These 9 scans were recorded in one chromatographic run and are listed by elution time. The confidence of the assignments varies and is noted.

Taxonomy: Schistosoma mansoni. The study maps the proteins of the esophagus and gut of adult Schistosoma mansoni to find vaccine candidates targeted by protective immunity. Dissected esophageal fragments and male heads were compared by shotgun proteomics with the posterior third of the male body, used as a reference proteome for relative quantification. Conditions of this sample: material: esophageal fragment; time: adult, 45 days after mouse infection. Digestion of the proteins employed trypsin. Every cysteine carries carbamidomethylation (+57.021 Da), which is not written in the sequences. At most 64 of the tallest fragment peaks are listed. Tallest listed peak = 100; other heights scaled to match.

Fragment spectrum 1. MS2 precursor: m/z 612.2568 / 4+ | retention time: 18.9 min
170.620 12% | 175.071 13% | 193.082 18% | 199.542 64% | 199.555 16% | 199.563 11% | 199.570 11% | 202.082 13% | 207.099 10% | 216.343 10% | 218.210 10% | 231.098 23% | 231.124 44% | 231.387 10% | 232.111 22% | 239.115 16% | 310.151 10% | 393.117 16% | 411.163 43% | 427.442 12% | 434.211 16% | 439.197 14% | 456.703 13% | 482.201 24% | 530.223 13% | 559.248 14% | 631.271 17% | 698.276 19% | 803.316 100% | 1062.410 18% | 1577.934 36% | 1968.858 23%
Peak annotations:
175.071: y2-H2O
193.082: y2
310.151: THA internal
411.163: GDTH internal
434.211: b4-H2O
439.197: THAE internal
530.223: y5
631.271: y6
803.316: y8
1062.410: y10
Best match: EGKHPTDSTSNTECVGDTHAESS
Chance of being right: 60%

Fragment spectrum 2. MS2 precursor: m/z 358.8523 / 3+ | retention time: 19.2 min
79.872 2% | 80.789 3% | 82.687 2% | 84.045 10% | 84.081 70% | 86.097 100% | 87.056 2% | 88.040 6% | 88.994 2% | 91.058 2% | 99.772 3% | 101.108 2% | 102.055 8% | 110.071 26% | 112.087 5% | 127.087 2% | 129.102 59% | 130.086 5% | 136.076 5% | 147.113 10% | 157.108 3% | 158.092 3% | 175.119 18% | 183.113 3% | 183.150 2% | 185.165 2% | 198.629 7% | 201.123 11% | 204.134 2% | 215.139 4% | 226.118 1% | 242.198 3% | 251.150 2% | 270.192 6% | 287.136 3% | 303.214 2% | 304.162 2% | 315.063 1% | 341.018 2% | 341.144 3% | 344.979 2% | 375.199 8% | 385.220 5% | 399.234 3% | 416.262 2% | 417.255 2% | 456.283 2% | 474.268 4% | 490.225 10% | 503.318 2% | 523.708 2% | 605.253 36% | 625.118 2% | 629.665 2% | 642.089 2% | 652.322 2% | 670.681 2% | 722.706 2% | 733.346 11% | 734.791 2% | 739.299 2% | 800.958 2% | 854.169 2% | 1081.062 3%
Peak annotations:
84.045: imm. E-H2O
84.081: imm. K-NH3
86.097: imm. L/I
88.040: imm. D
101.108: imm. K
102.055: imm. E
112.087: imm. R-NH3
157.108: y1-H2O
158.092: y1-NH3
175.119: y1
215.139: a2
287.136: y2-NH3
304.162: y2
375.199: y3
490.225: y4
605.253: y5
733.346: y6
Best match: IEVKDDAER
Chance of being right: 99%
Modified residues: none; Chemical formula: C44H75N13O18; Calculated mass: 1073.5353 Da; Precursor mass error: -0.2 ppm

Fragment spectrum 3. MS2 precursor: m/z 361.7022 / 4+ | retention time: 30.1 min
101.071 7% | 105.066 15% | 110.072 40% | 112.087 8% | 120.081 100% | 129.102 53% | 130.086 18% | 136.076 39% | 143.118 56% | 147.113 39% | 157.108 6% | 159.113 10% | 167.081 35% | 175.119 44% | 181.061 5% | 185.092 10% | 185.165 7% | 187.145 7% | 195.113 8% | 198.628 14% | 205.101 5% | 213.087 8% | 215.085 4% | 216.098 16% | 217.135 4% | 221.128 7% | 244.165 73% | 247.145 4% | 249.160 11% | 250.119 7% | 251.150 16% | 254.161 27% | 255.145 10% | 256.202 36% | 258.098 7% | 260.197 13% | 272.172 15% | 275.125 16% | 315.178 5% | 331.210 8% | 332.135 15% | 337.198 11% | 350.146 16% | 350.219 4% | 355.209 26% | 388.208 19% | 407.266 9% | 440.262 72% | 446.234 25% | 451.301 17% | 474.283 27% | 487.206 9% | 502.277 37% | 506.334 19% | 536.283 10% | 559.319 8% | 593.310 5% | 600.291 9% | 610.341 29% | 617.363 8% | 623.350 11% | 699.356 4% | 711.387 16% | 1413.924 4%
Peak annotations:
110.072: imm. H
112.087: imm. R-NH3
120.081: imm. F
129.102: y1-H2O
130.086: y1-NH3
147.113: y1
244.165: y2
254.161: b2
337.198: b3-H2O
350.146: HPD internal
350.219: VLH internal
355.209: b3
388.208: LHH internal
474.283: a4
487.206: HHPD internal
502.277: b4
593.310: y5
Best match: RPTFVLHHPDPK
Chance of being right: 99%
Modified residues: none; Chemical formula: C67H102N20O16; Calculated mass: 1442.7783 Da; Precursor mass error: +1.0 ppm

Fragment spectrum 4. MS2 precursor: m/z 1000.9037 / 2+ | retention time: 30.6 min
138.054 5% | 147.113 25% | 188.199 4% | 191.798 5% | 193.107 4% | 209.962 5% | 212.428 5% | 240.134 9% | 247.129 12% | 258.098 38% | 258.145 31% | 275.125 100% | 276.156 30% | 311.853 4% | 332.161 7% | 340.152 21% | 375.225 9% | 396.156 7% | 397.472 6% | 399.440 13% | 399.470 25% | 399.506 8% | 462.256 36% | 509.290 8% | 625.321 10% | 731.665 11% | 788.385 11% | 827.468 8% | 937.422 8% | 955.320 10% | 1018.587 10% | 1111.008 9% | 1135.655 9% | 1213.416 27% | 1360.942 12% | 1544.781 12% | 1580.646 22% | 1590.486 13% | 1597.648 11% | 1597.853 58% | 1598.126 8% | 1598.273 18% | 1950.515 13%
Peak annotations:
147.113: y1
247.129: a2
258.145: y2-H2O
275.125: b2
276.156: y2
375.225: y3
462.256: y4
625.321: y5
788.385: y6
1213.416: b10
Best match: HHMM(+15.99)GETDEEYYSVEK
Chance of being right: 70%
Next best: HHM(+15.99)MGETDEEYYSVEK 20%

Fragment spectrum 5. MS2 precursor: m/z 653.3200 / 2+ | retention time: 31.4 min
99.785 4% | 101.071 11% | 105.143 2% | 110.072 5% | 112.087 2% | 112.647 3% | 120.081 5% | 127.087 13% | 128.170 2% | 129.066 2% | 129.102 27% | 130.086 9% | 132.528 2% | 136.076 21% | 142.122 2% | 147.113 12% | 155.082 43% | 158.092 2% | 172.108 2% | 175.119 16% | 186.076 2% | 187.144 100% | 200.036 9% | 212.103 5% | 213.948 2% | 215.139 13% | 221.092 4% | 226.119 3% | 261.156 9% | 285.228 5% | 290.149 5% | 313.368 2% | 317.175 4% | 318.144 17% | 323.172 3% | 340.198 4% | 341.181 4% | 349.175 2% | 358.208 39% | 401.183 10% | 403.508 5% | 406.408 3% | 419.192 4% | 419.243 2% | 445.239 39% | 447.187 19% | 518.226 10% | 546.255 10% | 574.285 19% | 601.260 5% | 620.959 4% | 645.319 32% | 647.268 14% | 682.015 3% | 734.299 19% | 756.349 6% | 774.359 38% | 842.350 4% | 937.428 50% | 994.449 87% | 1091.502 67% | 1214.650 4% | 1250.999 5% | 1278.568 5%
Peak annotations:
127.087: PG-CO internal
129.102: y1-H2O
130.086: y1-NH3
136.076: imm. Y
147.113: y1
155.082: PG internal
187.144: a2
212.103: PN internal
215.139: b2
221.092: GY internal
261.156: y2
318.144: PGY internal
340.198: y3-H2O
341.181: y3-NH3
358.208: y3
445.239: y4
447.187: PGYE internal
518.226: PGYEA internal
546.255: y10^2
574.285: y5
645.319: y6
647.268: PGYEAE internal
756.349: y7-H2O
774.359: y7
937.428: y8
994.449: y9
1091.502: y10
Best match: TLPGYEAESPNK
Chance of being right: 99%
Modified residues: none; Chemical formula: C57H88N14O21; Calculated mass: 1304.6248 Da; Precursor mass error: +0.5 ppm; From protein: Putative nucleobindin (A0A3Q0KNY1)

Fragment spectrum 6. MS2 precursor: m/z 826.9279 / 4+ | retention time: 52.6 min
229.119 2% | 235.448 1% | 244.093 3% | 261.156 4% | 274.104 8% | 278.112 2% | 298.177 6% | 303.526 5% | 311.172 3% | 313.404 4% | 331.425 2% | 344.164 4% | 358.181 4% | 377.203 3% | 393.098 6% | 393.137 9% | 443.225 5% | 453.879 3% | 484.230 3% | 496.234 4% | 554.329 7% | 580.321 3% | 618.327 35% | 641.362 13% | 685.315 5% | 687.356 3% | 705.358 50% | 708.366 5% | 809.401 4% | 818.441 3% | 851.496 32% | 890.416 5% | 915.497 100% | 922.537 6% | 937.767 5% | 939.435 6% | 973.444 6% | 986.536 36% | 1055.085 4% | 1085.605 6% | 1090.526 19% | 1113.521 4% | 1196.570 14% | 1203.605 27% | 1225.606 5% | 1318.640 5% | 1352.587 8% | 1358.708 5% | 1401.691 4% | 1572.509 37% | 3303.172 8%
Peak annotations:
229.119: EV internal
261.156: y2
274.104: SGE internal
298.177: PIS internal
358.181: PLM(+15.99) internal
443.225: INTN internal
496.234: b9^2
554.329: y5-CH4SO
618.327: y5
641.362: y6-CH4SO
687.356: y6-H2O
705.358: y6
818.441: y7
851.496: y8-CH4SO
890.416: b8
915.497: y8
922.537: y9-CH4SO
973.444: b9-H2O
986.536: y9
1085.605: y10
1090.526: b10
1203.605: b11
1358.708: y13
1401.691: b13-NH3
Best match: AHIEHSTNTVINTNITTVSGEVAPISPLM(+15.99)NK
Chance of being right: 90%
Modified residues: oxidation on M29; Chemical formula: C141H234N40O49S; Calculated mass: 3303.6769 Da; Precursor mass error: +1.7 ppm; From protein: Arp2/3 complex 34 kDa subunit (G4VMP1)

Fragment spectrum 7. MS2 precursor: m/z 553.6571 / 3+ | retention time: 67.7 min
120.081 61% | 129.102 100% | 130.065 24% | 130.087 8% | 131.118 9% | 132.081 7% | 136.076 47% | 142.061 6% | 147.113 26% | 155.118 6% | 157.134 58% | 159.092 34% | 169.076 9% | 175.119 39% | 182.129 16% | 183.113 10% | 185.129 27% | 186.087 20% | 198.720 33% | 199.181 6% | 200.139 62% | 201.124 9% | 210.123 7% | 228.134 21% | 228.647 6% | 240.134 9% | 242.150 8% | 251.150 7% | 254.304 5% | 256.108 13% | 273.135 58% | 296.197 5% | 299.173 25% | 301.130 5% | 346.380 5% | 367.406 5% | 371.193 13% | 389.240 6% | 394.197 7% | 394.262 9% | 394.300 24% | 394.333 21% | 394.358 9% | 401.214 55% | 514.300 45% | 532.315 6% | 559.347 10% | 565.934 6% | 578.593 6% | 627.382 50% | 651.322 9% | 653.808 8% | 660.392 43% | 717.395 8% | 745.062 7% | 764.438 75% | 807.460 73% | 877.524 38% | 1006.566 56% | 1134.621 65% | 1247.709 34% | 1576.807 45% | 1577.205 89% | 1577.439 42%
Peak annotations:
157.134: a2
175.119: y1
185.129: b2
299.173: b3
371.193: LQE internal
401.214: y3
514.300: y4
627.382: y5
764.438: y6
877.524: y7
1006.566: y8
1134.621: y9
1247.709: y10
Best match: LANILQEIHLLPER
Chance of being right: 99%
Modified residues: none; Chemical formula: C75H127N21O21; Calculated mass: 1657.9515 Da; Precursor mass error: -1.2 ppm; From protein: Protein-serine/threonine kinase (A0A3Q0KH84)
Likely co-fragmented peptide: NWFTGLLEK, 2+, precursor 554.30. Ions: y1 147.113, b2 301.130, y3 389.240, y5 559.347, y6 660.392, y7 807.460

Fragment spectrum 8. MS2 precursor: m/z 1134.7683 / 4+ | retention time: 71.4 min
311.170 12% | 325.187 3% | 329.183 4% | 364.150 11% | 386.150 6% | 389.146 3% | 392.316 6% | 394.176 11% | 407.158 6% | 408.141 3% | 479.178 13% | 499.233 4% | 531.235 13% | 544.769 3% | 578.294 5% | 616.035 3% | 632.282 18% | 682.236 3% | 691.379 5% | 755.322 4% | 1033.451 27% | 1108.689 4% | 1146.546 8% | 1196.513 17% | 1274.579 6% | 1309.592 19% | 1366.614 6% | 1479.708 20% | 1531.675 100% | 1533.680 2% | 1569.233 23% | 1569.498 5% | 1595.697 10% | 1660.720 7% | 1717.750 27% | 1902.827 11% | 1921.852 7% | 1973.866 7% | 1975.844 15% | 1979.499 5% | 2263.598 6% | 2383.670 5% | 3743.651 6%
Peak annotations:
311.170: b3-H2O
329.183: b3
364.150: YEA internal
386.150: PCQ internal
394.176: y3
407.158: QYD internal
408.141: DYE internal
479.178: DYEA internal
499.233: PCQI internal
531.235: y4
578.294: PLTHE internal
632.282: y5
691.379: PLTHEI internal
1033.451: y8
1146.546: y9
1274.579: y10
1531.675: y12
1660.720: y13
1717.750: y14
Best match: ISQYDYEAIPLTHEICCNALGIAWGEPCQICQITHCSK
Chance of being right: 90%
Modified residues: only the fixed ones; Chemical formula: C195H299N53O62S5; Calculated mass: 4535.0477 Da; Precursor mass error: -0.8 ppm; From protein: Fibrillin-2-like (A0A3Q0KBG5)

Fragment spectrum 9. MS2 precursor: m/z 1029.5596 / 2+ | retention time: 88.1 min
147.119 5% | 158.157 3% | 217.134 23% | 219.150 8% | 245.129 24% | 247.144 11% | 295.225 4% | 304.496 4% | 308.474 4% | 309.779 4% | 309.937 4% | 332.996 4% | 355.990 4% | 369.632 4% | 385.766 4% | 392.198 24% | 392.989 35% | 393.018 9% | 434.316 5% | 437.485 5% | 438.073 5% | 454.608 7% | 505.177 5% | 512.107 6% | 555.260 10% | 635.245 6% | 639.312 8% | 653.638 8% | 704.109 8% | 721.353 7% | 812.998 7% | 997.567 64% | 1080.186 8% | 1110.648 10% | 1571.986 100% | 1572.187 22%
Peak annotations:
219.150: a2
247.144: b2
997.567: y9
1110.648: y10
Best match: FVFPFFYLPAENNIVIK
Chance of being right: 60%